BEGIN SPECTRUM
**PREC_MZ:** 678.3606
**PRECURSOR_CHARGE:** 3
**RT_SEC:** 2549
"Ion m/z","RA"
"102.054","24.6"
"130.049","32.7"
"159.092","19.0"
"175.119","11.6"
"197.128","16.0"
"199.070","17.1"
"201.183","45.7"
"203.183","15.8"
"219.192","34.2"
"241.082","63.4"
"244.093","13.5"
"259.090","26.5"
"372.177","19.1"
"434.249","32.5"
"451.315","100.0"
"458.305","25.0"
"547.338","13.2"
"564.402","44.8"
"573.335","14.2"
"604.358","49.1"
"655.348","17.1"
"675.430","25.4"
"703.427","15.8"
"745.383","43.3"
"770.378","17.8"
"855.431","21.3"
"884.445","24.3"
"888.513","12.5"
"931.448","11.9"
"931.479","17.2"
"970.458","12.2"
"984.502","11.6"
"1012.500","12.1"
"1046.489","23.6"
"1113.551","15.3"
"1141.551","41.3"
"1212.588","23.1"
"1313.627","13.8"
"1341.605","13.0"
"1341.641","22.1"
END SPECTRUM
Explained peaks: y1+ (451.315) | y2+ (564.402) | b1+ (130.049) | b2+ (259.090) | b3+ (372.177) | b7+ (884.445) | b8+ (1012.500) | b9+ (1141.551) | b10+ (1212.588) | b11+ (1341.641) | y3-NH3+ (675.430) | b2-H2O+ (241.082) | a1+ (102.054) | a9+ (1113.551) | a11+ (1313.627) | internal-DQ (244.093)
Candidate peptides:
1. [+42.0106]-SELDQLRQEAEQLK[+304.2054]: secure
Modified residues: acetylation on the N-terminus and an iTRAQ 8-plex tag on K14 | Monoisotopic mass: 2032.0744 Da | Error: -7.1 ppm | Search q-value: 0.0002 | Protein: Guanine nucleotide-binding protein G(I)/G(S)/G(T) subunit beta-1 (Gnb1, P62874) | Residues: 2-15 | Protein's organism: Mus musculus | Residues whose order the peaks leave open: D4-R7
Likely co-fragmented peptide: [+304.2054]-ELGVGQVDWGDDLGLR (3+), giving y1+ (175.119) | y4+ (458.305) | b2+ (547.338) | y5+ (573.335) | b3+ (604.358) | b4+ (703.427) | y7+ (745.383) | b6+ (888.513) | y9+ (1046.489)

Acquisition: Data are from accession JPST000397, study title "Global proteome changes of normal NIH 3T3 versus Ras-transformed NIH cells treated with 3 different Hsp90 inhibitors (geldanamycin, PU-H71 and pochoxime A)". The sample material stems from Mus musculus. Sample conditions: material: cultured fibroblast cells; time: 24 h treatment; medium: DMEM with 10% fetal bovine serum; mixed in run: normal NIH-3T3 and Ras-transformed NIH-3T3 cells treated with vehicle (DMSO), geldanamycin, PU-H71 or pochoxime A. The protease here was trypsin. Instrument | TripleTOF 5600.